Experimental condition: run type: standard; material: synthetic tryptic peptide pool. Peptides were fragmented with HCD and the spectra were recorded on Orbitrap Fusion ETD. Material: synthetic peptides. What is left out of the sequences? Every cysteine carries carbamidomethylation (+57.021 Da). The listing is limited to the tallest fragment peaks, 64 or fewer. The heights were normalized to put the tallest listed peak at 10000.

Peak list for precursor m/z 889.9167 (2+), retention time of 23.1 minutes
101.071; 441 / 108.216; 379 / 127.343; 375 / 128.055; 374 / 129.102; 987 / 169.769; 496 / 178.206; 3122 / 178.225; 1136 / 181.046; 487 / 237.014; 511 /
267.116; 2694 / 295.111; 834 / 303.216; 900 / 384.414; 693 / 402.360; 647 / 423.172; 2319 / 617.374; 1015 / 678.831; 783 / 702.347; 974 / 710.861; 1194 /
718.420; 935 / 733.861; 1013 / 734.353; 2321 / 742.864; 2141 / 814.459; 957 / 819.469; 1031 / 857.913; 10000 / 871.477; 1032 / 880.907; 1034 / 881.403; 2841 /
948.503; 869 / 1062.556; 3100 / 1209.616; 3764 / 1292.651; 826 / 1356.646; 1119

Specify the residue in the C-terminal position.
Lysine [K].

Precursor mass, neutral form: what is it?
The value is 1777.819 Da, the product of (m/z − 1.00728) and 2.

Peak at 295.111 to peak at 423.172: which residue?
The difference is 128.061, which corresponds to glutamine (Q), residue mass 128.059.

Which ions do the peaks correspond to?
y2 303.216 | y5 617.374 | y6 718.420 | y7 819.469 | y8 948.503 | y9 1062.556 | y10 1209.616 | y11 1356.646 | y11^2+ 678.831 | y12^2+ 742.864 | b2 295.111 | b3 423.172 | y1-H2O 129.102 | y11-CH4SO 1292.651 | y12-CH4SO^2+ 710.861 | y12-H2O^2+ 733.861 | y12-NH3^2+ 734.353 | a2 267.116 | prec-CH4SO^2+ 857.913 | prec-H2O^2+ 880.907 | prec-NH3^2+ 881.403 | Q immonium 101.071

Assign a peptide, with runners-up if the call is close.
MYQM[Oxidation]FNETTSQVRK
Estimated probability: 0.99

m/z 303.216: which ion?
Peak at m/z 303.216, assigned y2: the last 2 residues (RK), charge 1+.

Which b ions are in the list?
b2 and b3.

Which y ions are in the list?
y2, y5, y6, y7, y8, y9, y10, y11 and y12.

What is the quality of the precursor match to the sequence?
The calculated value is m/z 889.9136, and the resulting error is +3.4 ppm.